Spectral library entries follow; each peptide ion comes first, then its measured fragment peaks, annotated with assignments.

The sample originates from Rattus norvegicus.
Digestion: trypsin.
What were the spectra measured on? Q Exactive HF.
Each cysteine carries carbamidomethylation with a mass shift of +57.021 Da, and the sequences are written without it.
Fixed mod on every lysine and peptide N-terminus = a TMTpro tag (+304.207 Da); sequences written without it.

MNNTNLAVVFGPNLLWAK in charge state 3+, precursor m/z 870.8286
(110.071,8)
(120.081,29) = immonium F
(136.076,14)
(138.055,3)
(143.118,4) = internal-AV-CO
(159.092,4) = immonium W
(171.113,3) = internal-AV
(212.103,11) = internal-PN
(215.139,3)
(227.103,3)
(230.114,4)
(230.170,7)
(233.180,5)
(241.082,3)
(243.134,5)
(259.092,12)
(269.125,5) = internal-GPN
(276.167,4)
(305.215,10) = intact tag
(323.225,3)
(325.187,12) = internal-PNL
(348.257,13)
(354.214,4)
(366.714,5)
(368.161,3)
(372.176,3)
(382.208,4) = internal-GPNL
(388.288,7)
(390.304,3)
(416.195,3) = internal-FGPN
(418.299,12)
(421.208,3)
(436.254,4) = b1+
(438.271,3) = internal-PNLL
(451.320,60) = y1+
(519.312,4)
(521.760,6)
(522.262,7)
(522.357,42) = y2+
(529.277,4)
(531.383,4)
(533.326,9)
(538.352,37)
(548.374,5)
(550.251,8)
(580.363,5)
(588.404,14)
(604.362,8)
(632.392,6)
(651.436,15)
(664.342,9) = b3+
(687.473,37)
(708.437,50) = y3+
(713.397,7)
(732.422,23)
(747.379,11) = b4-H2O+
(760.452,8)
(765.387,14) = b4+
(766.464,15)
(782.366,5)
(803.458,100)
(821.521,22) = y4+
(853.496,21)
(861.419,12) = b5-H2O+
(879.431,49) = b5+
(884.381,3)
(889.495,14)
(895.446,5)
(916.543,39)
(934.607,4) = y5+
(954.542,8)
(955.547,12)
(963.437,4)
(975.491,5) = b6-NH3+
(992.516,66) = b6+
(994.524,12)
(1020.537,3)
(1045.585,18)
(1045.593,13)
(1063.552,63) = b7+
(1111.618,3)
(1124.650,11)
(1141.581,7)
(1145.601,3) = b8-NH3+
(1145.704,8) = y7+
(1162.621,41) = b8+
(1175.631,39)
(1202.723,10) = y8+
(1212.617,8)
(1261.691,23) = b9+
(1322.704,11)
(1342.665,18)
(1349.794,6) = y9+
(1408.760,9) = b10+
(1465.783,5) = b11+
(1485.759,5)
(1542.787,4)
(1740.907,6)
(1798.802,3)
(2024.086,4)
Probability: 0.99

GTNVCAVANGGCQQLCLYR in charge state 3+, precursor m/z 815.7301
(110.071,2)
(116.016,3)
(141.066,2)
(143.118,5) = internal-AV-CO
(158.092,2) = y1-NH3+
(169.097,3)
(171.113,4) = internal-AV
(172.072,3) = internal-NG
(175.119,22) = y1+
(186.087,2) = internal-AN
(204.080,3) = internal-CA-CO
(229.093,2) = internal-NGG
(230.170,2)
(232.075,5) = internal-CA
(243.109,2) = internal-ANG
(257.125,2) = internal-QQ
(274.122,2) = internal-LC
(275.081,2) = internal-GGC
(283.104,3)
(289.097,4) = internal-CQ
(300.130,2) = internal-ANGG
(305.214,2) = intact tag
(321.156,2) = y2-NH3+
(323.225,3)
(331.144,5) = internal-VCA
(338.182,17) = y2+
(362.236,4) = b1+
(364.209,2)
(372.711,2)
(402.181,2) = internal-QLC
(417.156,2) = internal-CQQ
(451.266,13) = y3+
(451.320,2)
(463.284,8) = b2+
(549.332,3) = a3+
(559.316,6) = b3-H2O+
(571.194,2)
(576.324,3)
(577.327,81) = b3+
(594.271,2) = y4-NH3+
(604.364,2)
(611.297,36) = y4+
(631.372,2)
(648.400,16) = a4+
(675.392,2)
(676.395,93) = b4+
(693.421,8)
(699.251,2)
(710.379,2)
(724.381,28) = y5+
(728.390,20)
(741.422,4)
(745.416,100)
(771.432,2)
(808.431,8) = a5+
(819.399,3) = b5-NH3+
(835.415,4) = y6-NH3+
(836.425,48) = b5+
(842.469,4)
(852.440,23) = y6+
(862.438,2)
(879.468,9) = a6+
(890.433,2) = b6-NH3+
(906.460,2)
(907.463,80) = b6+
(962.486,3)
(963.472,7) = y7-NH3+
(969.511,3)
(978.537,5) = a7+
(980.498,20) = y7+
(994.589,3)
(1006.531,38) = b7+
(1077.568,16) = b8+
(1082.596,2)
(1094.593,2)
(1123.502,3) = y8-NH3+
(1140.529,15) = y8+
(1154.635,3)
(1191.611,6) = b9+
(1197.551,23) = y9+
(1237.545,3) = y10-NH3+
(1248.634,9) = b10+
(1254.573,50) = y10+
(1305.654,2) = b11+
(1333.569,6)
(1351.589,15) = y11-NH3+
(1368.615,61) = y11+
(1379.583,5)
(1405.603,3)
(1422.627,25) = y12-NH3+
(1439.653,56) = y12+
(1450.620,6)
(1521.694,7) = y13-NH3+
(1538.712,10) = y13+
(1592.732,5) = y14-NH3+
(1609.759,7) = y14+
(2284.242,2)
(2444.373,2)
(3097.763,2)
(3100.782,5)
Probability: 0.99

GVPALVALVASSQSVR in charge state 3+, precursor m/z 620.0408
(120.081,5)
(136.076,1)
(143.118,2) = internal-VA-CO
(157.133,2) = internal-AL-CO
(158.092,1) = y1-NH3+
(171.113,2) = internal-VA
(175.119,7) = y1+
(185.128,2) = internal-AL
(185.165,3) = internal-LV-CO
(213.160,2) = internal-LV
(216.098,1) = internal-SQ
(230.170,1)
(284.197,3) = internal-ALV
(305.214,2) = intact tag
(344.193,1) = y3-NH3+
(348.257,6)
(361.219,2) = y3+
(362.236,2) = b1+
(366.267,1)
(371.242,1)
(372.153,1)
(420.776,2)
(433.309,2) = a2+
(434.257,2) = y13+++
(451.320,3)
(460.301,1)
(461.304,16) = b2+
(468.278,2)
(489.278,3) = y4+
(547.368,2)
(558.357,4) = b3+
(576.310,8) = y5+
(580.341,7)
(601.399,2) = a4+
(615.346,6)
(628.392,3)
(629.394,54) = b4+
(630.451,1)
(645.332,1) = y6-H2O+
(663.342,27) = y6+
(693.425,2)
(694.429,3)
(714.484,3) = a5+
(716.368,3) = y7-H2O+
(717.353,1) = y7-NH3+
(734.379,50) = y7+
(741.476,4)
(742.478,100) = b5+
(795.436,2)
(813.447,1)
(815.437,2) = y8-H2O+
(816.421,1) = y8-NH3+
(833.447,39) = y8+
(841.546,39) = b6+
(875.410,1)
(891.441,1)
(912.583,27) = b7+
(946.531,19) = y9+
(999.556,1) = y10-H2O+
(1017.569,18) = y10+
(1025.668,3) = b8+
(1029.482,1)
(1116.638,4) = y11+
Probability: 0.99

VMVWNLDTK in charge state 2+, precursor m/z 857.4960
(110.071,10)
(115.087,2)
(120.081,15)
(136.076,4)
(138.055,4)
(159.092,5) = immonium W
(175.119,4)
(176.159,2)
(179.170,3)
(204.087,2)
(230.170,17)
(232.177,6)
(233.180,11)
(244.093,3)
(246.156,2)
(289.096,3)
(301.129,2)
(301.150,2)
(304.230,2)
(305.214,23) = intact tag
(323.225,11)
(348.257,5)
(376.288,14) = a1+
(388.288,6)
(404.283,42) = b1+
(417.155,2)
(418.299,4)
(433.273,8)
(434.256,2)
(440.283,5)
(451.320,24) = y1+
(490.295,2)
(507.333,5) = a2+
(535.323,42) = b2+
(538.352,4)
(546.357,8)
(552.368,38) = y2+
(561.333,5)
(589.363,4)
(606.397,9) = a3+
(632.370,6)
(634.392,43) = b3+
(667.395,20) = y3+
(744.404,7)
(746.413,7)
(776.483,2)
(792.477,7) = a4+
(805.368,2)
(817.478,2)
(820.471,17) = b4+
(829.492,10)
(841.509,2)
(875.453,17)
(877.497,2) = y5-NH3+
(894.521,23) = y5+
(906.519,4) = a5+
(920.465,3)
(924.475,2)
(932.497,2)
(934.514,22) = b5+
(946.491,17)
(1002.488,2)
(1005.501,3)
(1005.622,7)
(1019.609,2) = a6+
(1047.600,11) = b6+
(1062.592,2) = y6-H2O+
(1063.575,2) = y6-NH3+
(1080.602,29) = y6+
(1083.595,2)
(1093.560,9)
(1118.706,5)
(1145.598,2) = b7-NH3+
(1149.571,2)
(1152.581,4)
(1162.625,25) = b7+
(1164.598,7)
(1179.671,10) = y7+
(1199.706,2)
(1246.766,7)
(1263.676,4) = b8+
(1280.688,2)
(1310.710,16) = y8+
(1321.678,2)
(1324.628,2)
(1359.850,5)
(1409.777,5)
(1430.886,4)
(1481.815,4)
(1484.826,4)
(1535.827,9)
(1538.838,11)
(1552.848,42)
(1555.857,67)
(1558.947,17)
(1659.994,4)
(1695.963,12)
(1713.974,100) = precursor+
(1846.069,2)
(2334.221,2)
Probability: 0.99